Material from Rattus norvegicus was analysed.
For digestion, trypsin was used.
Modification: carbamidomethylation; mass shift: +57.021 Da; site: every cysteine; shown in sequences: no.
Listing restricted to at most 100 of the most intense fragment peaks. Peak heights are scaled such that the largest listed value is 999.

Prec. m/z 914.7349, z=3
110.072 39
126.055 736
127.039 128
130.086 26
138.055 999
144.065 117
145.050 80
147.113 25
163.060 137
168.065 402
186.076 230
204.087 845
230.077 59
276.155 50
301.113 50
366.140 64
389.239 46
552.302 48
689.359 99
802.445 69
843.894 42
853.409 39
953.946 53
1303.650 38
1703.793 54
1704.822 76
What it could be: no confident match